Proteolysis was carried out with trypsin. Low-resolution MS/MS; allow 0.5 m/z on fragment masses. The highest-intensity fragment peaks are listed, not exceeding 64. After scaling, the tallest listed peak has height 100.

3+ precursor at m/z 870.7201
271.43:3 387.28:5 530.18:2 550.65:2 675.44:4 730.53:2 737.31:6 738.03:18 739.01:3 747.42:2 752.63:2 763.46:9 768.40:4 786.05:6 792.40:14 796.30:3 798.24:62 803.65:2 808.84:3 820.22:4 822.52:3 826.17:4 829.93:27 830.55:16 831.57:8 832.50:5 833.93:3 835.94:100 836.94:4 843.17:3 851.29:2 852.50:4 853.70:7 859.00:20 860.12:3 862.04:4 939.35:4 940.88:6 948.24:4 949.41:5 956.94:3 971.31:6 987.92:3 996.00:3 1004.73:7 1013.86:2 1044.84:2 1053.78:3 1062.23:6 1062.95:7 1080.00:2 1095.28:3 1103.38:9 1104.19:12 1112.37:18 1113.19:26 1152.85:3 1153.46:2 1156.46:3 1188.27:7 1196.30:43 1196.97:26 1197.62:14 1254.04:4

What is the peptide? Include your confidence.
SNPSQAIM[Oxidation]NADSHEYFAENTPALS
Confidence in the match: secure, 98%

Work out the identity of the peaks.
y4 at 387.28, y9 at 949.41, y17(2+) at 956.94, y20(2+) at 1113.19, y21(2+) at 1156.46, b22(2+) at 1196.97, b20-H2O(2+) at 1103.38, y20-H2O(2+) or b20-NH3(2+) at 1104.19, y10 or b20(2+) at 1112.37

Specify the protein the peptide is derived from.
Lysine-specific metallo-endopeptidase domain-containing protein (M408DRAFT_60879, A0A0C3BNI3), residues 292 to 315.

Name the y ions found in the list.
y4, y9, y17, y20 and y21.

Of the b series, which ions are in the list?
b22.

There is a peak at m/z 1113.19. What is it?
That peak, m/z 1113.19, is y20(2+): the last 20 residues (QAIMNADSHEYFAENTPALS), charge 2+.